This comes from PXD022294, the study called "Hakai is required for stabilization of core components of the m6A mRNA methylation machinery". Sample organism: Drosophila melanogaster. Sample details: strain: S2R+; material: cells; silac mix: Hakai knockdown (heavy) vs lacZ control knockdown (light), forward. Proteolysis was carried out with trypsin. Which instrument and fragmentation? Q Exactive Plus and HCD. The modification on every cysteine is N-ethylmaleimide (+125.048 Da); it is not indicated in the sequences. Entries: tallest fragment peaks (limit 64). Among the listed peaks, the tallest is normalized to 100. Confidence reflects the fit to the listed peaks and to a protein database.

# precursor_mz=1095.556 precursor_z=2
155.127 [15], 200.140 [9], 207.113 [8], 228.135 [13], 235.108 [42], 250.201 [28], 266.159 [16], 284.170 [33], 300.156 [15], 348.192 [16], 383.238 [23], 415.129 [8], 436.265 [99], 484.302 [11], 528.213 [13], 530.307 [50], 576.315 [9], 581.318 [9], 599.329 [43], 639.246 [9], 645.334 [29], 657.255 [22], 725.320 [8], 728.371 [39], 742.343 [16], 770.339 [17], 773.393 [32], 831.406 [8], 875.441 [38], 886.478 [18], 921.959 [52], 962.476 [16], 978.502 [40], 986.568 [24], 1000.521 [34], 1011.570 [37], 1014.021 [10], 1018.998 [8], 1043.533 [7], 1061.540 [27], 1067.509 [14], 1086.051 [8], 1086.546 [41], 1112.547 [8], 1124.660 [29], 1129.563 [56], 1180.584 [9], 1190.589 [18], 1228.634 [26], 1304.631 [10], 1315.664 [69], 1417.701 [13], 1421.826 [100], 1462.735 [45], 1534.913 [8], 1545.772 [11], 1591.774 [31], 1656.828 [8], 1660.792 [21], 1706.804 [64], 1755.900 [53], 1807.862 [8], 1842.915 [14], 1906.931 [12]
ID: YALK[Label:13C(6)15N(2)]DEFSVENLQDFVEK[Label:13C(6)15N(2)] - 99%
Modifications: a heavy SILAC label on K4 and a heavy SILAC label on K18
Bond coverage: 17 of 17
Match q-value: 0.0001
Measured neutral mass: 2189.097 Da
Peaks accounted for: y1 (155.13) | internal-NL-CO (200.14) | a2 (207.11) | internal-NL (228.14) | b2 (235.11) | internal-LK[Label:13C(6)15N(2)] (250.20) | y2-H2O (266.16) | y2 (284.17) | b3 (348.19) | y3 (383.24) | internal-ALK[Label:13C(6)15N(2)]D (436.27) | b4 (484.30) | y4 (530.31) | b5-H2O (581.32) | b5 (599.33) | y5 (645.33) | b6 (728.37) | y6 (773.39) | b7 (875.44) | y7 (886.48) | y15++ (921.96) | b8 (962.48) | y16++ (978.50) | y8 (1000.52) | y17++ (1014.02) | b9-H2O (1043.53) | b9 (1061.54) | precursor-H2O++ (1086.55) | y9-NH3 (1112.55) | y9 (1129.56) | b10 (1190.59) | y10 (1228.63) | b11 (1304.63) | y11 (1315.66) | b12 (1417.70) | y12 (1462.74) | b13 (1545.77) | y13 (1591.77) | b14 (1660.79) | y14 (1706.80) | b15 (1807.86) | y15 (1842.92) | b16 (1906.93)